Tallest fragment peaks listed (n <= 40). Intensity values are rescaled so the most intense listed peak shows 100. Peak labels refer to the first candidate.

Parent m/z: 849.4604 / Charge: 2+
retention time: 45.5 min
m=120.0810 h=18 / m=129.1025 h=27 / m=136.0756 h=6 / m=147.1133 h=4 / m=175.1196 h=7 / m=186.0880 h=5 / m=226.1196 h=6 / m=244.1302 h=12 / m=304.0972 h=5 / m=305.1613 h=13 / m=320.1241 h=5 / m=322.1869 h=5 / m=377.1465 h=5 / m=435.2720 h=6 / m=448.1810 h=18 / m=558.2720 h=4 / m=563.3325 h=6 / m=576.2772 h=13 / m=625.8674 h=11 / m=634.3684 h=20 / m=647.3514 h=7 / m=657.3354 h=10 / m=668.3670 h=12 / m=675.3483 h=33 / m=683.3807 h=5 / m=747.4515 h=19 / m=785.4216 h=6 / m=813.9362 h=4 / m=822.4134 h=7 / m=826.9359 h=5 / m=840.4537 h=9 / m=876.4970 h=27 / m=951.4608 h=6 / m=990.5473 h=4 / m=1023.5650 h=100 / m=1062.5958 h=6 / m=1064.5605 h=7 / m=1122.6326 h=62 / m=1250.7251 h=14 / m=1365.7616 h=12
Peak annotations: 175.1196 [y1] | 322.1869 [y2] | 435.2720 [y3] | 563.3325 [y4] | 634.3684 [y5] | 747.4515 [y6] | 876.4970 [y7] | 1023.5650 [y8] | 1122.6326 [y9] | 1250.7251 [y10] | 625.8674 [y10 2+] | 1365.7616 [y11] | 683.3807 [y11 2+] | 785.4216 [y13 2+] | 813.9362 [y14 2+] | 186.0880 [b3] | 448.1810 [b5] | 576.2772 [b6] | 675.3483 [b7] | 822.4134 [b8] | 951.4608 [b9] | 305.1613 [y2-NH3] | 558.2720 [b6-H2O] | 657.3354 [b7-H2O] | 647.3514 [a7] | 840.4537 [p-H2O 2+] | 244.1302 [int(DK)] | 320.1241 [int(GFD)] | 377.1465 [int(GGFD)] | 120.0810 [immonium F]
Ranking:
1. AGGFDKVFEIAQIFR (confidence 99%)
Theoretical neutral mass: 1696.8937 Da | Explained intensity: 85% | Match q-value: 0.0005 | Species: Methanococcus maripaludis | Neutral mass: 1696.906 Da | Residues whose order the peaks leave open: none

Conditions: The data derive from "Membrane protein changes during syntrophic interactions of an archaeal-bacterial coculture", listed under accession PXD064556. The study's record names Nitratidesulfovibrio vulgaris str. Hildenborough and Methanococcus maripaludis S2. Experimental condition: treatment: monoculture; material: whole cells; medium: CCMA medium, anaerobic, 37 °C; time: stationary phase. Digestion of the proteins employed trypsin. MS instrument: Orbitrap Exploris 480 | fragmentation: HCD.